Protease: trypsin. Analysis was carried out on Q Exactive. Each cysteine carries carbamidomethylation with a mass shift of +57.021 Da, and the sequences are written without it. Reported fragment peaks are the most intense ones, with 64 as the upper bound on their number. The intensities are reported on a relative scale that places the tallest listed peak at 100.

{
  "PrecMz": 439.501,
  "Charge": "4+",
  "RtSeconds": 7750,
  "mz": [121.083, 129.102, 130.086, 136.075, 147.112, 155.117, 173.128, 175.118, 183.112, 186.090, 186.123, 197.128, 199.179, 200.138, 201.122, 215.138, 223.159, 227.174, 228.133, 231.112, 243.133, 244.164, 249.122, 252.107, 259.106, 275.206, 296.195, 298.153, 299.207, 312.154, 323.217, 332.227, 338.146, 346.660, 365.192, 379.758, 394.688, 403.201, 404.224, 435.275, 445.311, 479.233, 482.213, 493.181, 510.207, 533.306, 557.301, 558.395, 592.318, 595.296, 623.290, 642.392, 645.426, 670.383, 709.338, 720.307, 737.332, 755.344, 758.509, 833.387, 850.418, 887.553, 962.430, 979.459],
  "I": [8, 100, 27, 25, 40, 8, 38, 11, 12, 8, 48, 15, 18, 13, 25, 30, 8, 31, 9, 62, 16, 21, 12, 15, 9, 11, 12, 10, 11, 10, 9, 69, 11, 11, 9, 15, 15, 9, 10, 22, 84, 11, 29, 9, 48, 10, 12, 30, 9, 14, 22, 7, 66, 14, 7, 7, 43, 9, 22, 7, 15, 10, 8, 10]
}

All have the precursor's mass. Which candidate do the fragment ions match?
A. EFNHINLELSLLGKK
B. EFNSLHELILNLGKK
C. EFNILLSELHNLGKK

A
b and y ions matched: 12 for A, 5 for B and 5 for C.

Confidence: secure
Assigned peaks:
y1-H2O: 129.102
y1-NH3: 130.086
y1: 147.112
internal-LS-CO: 173.128
internal-LS-H2O: 183.112
internal-GK: 186.123
internal-LL-CO: 199.179
internal-IN-CO: 200.138
internal-LS: 201.122
internal-LE-CO: 215.138
y4²⁺: 223.159
internal-LL: 227.174
internal-IN: 228.133
internal-LE: 243.133
a2: 249.122
internal-NH: 252.107
b2-H2O: 259.106
y2: 275.206
internal-LGK: 299.207
y6²⁺: 323.217
y3: 332.227
internal-NHI: 365.192
y7²⁺: 379.758
y8-H2O²⁺: 435.275
y4: 445.311
internal-NHIN: 479.233
b4-H2O: 510.207
y5: 558.395
b5-H2O: 623.290
y6: 645.426
b6-H2O: 737.332
b6: 755.344
y7: 758.509
b7-H2O: 850.418
y8: 887.553
b8-H2O: 979.459